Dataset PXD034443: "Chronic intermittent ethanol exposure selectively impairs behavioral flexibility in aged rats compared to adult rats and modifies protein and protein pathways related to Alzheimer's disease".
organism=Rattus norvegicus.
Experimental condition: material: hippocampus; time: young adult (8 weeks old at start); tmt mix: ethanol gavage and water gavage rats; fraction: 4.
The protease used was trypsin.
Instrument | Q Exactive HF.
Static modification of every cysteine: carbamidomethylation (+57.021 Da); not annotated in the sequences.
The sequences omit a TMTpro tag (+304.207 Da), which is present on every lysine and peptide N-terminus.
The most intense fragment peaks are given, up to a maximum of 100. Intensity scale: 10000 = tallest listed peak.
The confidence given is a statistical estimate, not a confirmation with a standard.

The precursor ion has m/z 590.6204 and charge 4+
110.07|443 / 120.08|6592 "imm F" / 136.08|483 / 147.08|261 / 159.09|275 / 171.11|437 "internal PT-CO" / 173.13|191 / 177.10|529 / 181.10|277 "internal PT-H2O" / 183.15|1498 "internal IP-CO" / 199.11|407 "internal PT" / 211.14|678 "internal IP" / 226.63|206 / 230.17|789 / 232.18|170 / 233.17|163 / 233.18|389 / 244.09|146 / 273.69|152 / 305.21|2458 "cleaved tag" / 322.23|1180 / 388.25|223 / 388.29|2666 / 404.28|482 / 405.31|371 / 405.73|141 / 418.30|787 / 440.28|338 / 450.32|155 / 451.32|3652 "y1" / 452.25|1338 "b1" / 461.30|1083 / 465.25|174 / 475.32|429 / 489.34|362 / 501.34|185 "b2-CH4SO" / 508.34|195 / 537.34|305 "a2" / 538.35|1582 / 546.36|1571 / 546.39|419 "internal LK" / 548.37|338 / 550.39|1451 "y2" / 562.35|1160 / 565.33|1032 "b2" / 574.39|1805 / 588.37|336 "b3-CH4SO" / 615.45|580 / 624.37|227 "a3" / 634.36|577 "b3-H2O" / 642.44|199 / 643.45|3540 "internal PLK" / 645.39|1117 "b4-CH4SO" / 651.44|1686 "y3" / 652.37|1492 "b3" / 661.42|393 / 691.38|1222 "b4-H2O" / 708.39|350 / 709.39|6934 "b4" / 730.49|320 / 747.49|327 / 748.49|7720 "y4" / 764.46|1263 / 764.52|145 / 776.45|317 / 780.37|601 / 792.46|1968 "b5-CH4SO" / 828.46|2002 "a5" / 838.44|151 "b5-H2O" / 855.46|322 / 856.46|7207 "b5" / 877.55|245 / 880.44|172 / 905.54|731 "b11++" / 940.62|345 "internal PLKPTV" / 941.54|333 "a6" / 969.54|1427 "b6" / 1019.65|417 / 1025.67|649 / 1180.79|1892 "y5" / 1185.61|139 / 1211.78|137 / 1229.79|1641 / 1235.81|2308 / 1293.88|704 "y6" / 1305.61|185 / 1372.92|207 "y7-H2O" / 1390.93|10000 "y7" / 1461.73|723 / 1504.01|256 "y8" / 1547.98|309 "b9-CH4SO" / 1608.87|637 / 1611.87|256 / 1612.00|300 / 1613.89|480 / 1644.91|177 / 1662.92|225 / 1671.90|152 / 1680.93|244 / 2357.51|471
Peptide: M[+15.9949]LSGFIPLKPTVK
Est. probability: 99%
PTMs: oxidation on M1 | Elemental formula: C92[13C]21H190N18[15N]6O26S | Explained intensity: 69% | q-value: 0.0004 | Precursor neutral mass: 2358.452 Da | Order taken from the database: none